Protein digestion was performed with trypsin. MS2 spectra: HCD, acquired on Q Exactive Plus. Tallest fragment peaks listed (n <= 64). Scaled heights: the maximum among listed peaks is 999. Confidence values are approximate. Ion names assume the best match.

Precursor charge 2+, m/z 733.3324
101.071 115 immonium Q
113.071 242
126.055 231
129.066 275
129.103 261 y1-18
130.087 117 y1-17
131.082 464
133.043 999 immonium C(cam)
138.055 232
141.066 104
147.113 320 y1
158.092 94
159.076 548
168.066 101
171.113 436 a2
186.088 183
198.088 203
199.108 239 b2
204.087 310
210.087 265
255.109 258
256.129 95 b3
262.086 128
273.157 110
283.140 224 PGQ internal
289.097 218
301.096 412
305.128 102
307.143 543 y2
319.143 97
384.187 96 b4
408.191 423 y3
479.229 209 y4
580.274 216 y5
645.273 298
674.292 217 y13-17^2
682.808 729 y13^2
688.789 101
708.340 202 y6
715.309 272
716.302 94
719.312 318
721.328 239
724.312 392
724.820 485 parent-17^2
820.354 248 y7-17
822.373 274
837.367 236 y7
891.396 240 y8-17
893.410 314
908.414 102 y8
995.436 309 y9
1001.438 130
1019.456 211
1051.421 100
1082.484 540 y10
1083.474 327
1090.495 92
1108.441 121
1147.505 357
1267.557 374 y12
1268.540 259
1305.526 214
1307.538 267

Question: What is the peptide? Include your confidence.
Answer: TPGQSSAEQTATC[+57.0215]K (confidence 99%)

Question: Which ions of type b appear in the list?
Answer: b2, b3 and b4.

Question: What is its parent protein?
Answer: VSP AS8 (GL50803_0040591, A0A644F515, Giardia intestinalis), residues 169 to 182; number of other genes with the same peptide: 2.

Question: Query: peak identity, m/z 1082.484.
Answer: The ion at m/z 1082.484 is y10, corresponding to the last 10 residues (SSAEQTATCK), charge 1+.